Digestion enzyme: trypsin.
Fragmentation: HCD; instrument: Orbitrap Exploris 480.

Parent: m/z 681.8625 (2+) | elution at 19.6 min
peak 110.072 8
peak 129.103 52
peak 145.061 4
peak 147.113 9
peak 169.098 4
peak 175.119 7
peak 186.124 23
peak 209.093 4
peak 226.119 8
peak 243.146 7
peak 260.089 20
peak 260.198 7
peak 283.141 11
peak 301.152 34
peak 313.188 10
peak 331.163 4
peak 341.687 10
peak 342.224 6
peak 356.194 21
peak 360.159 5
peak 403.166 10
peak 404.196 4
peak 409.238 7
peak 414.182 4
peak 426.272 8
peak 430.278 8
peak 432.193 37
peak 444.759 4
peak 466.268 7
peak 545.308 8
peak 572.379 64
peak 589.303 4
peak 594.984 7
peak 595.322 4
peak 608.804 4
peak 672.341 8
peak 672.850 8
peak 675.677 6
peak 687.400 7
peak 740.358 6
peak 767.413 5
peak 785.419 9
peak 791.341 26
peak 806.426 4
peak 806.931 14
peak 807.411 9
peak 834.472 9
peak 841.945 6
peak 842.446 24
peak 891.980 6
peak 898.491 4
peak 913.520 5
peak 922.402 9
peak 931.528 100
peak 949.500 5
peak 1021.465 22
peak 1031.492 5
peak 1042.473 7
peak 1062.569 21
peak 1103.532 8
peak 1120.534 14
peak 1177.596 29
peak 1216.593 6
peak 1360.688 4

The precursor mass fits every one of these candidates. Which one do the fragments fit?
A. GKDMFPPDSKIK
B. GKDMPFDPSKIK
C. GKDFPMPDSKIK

B: GKDMPFDPSKIK. Totals of matched b and y ions: 14 for A, 16 for B and 11 for C.

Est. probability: 99%
Annotated peaks: y1-H2O 129.103 | y1 147.113 | b2-NH3 169.098 | b2 186.124 | y2 260.198 | b3-H2O 283.141 | b3 301.152 | internal PSK 313.188 | internal PFD 360.159 | a4 404.196 | b4-H2O 414.182 | internal PSKI 426.272 | b4 432.193 | y8²⁺ 466.268 | y5 572.379 | y10²⁺ 589.303 | b11²⁺ 608.804 | internal PFDPSK 672.341 | precursor-H2O²⁺ 672.850 | y6 687.400 | b7 791.341 | y7 834.472 | y8-H2O 913.520 | y8 931.528 | y9 1062.569 | b10 1103.532 | y10 1177.596